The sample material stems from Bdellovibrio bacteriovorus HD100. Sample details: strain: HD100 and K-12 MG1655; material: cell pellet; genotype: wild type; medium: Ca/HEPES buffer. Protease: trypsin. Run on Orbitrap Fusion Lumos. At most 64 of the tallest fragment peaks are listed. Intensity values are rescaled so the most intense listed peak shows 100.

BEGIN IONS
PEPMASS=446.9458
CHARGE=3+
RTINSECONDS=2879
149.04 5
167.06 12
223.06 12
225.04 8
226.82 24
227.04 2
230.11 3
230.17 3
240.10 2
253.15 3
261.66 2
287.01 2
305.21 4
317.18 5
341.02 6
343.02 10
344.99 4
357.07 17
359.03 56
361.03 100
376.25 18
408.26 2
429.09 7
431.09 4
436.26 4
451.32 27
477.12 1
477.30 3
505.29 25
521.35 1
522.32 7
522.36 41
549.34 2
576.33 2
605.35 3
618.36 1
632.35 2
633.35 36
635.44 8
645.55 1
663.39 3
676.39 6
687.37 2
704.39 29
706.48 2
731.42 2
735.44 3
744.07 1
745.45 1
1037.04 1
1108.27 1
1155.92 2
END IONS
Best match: [TMTpro]-AEQALAK[TMTpro]
Match probability: 0.99
PTMs: a TMTpro tag on the N-terminus and a TMTpro tag on K7
Molecular formula: C47[13C]14H105N11[15N]4O17
Mass error: -0.6 ppm
Backbone bonds with an ion: 6 of 6
From protein: Glutamate--tRNA ligase (gltX, Q6MKR6)
Protein's organism: Bdellovibrio bacteriovorus
Observed mass: 1337.816 Da
Order not fixed by the main ion series: none
Ions assigned:
305.21  intact tag
376.25  b1
451.32  y1
477.30  a2
505.29  b2
522.36  y2
605.35  a3
633.35  b3
635.44  y3
676.39  a4
687.37  b4-NH3
704.39  b4
706.48  y4